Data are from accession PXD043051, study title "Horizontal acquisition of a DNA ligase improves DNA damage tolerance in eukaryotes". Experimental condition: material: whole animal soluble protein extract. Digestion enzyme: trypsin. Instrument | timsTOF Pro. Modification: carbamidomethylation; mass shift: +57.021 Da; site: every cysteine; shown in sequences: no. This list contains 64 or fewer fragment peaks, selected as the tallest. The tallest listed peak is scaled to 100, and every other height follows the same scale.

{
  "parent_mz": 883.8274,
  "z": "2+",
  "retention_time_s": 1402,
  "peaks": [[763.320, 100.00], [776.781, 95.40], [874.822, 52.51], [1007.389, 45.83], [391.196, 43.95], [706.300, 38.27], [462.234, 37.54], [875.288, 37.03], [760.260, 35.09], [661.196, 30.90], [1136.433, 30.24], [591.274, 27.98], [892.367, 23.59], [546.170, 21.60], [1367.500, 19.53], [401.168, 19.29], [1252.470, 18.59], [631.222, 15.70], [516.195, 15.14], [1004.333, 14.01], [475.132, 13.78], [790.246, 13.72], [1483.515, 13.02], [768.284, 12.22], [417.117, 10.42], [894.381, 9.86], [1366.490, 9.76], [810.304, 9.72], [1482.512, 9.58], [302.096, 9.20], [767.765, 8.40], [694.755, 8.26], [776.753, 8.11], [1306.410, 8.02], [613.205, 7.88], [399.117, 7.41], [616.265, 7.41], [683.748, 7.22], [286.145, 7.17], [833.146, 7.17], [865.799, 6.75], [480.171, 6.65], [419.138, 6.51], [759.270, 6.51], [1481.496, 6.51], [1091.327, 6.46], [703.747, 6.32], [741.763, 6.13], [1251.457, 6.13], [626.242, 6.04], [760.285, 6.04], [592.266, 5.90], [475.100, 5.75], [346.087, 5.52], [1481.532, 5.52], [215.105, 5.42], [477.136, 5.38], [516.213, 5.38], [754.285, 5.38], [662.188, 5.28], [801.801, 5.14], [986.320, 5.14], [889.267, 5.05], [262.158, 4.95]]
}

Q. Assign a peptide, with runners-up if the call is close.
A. EVGDDDDEEGDEASRE - 95%

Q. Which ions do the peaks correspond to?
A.
- 763.320: y7
- 874.822: p-H2O^2+
- 391.196: y3
- 706.300: y6
- 462.234: y4
- 875.288: b8
- 1136.433: y10
- 591.274: y5
- 892.367: y8
- 401.168: b4
- 631.222: b6
- 516.195: b5
- 1004.333: b9
- 475.132: int DDDE
- 1366.490: y12
- 810.304: b15^2+
- 302.096: int EGD
- 613.205: b6-H2O
- 683.748: y12^2+
- 286.145: b3
- 1251.457: y11
- 626.242: y11^2+
- 346.087: int DDD
- 1481.532: y13
- 801.801: b15-NH3^2+
- 986.320: b9-H2O

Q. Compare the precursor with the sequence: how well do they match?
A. Compared with the calculated m/z (883.8272), the error amounts to +0.2 ppm.